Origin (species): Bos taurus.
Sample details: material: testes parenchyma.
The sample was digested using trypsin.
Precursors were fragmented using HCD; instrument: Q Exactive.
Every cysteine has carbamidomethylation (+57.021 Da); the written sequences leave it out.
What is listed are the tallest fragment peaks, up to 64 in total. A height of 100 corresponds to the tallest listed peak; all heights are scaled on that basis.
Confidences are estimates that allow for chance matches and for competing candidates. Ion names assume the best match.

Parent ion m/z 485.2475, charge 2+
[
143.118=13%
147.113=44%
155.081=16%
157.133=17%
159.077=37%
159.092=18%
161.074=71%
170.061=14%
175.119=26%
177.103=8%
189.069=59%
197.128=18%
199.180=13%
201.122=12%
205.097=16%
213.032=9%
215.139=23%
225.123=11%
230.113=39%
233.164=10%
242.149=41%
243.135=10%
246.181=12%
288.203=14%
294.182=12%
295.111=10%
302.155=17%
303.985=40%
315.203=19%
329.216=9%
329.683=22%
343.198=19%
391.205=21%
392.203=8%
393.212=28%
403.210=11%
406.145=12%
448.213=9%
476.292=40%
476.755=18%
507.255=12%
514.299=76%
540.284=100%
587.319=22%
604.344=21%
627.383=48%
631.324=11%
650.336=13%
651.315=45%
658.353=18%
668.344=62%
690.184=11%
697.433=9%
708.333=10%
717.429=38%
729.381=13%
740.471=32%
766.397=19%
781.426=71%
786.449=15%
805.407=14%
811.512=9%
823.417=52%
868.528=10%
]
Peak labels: y1 (147.11), a2 (161.07), b2 (189.07), y2 (246.18), b3 (302.16), y3-CH4SO (329.22), y3 (393.21), y4 (540.28), y5-CH4SO (604.34), y5-NH3 (651.32), y5 (668.34), y6-CH4SO (717.43), y6 (781.43)
Top hit: GMLQFM[+15.9949]VK
Match probability: 0.99
Calculated monoisotopic mass: 968.4823 Da
Bonds covered: 6 of 7
Protein: 45 kDa calcium-binding protein (SDF4, Q3ZBZ1)
Position in protein: 225-232
Organism: Bos taurus
Order taken from the database: G1-M2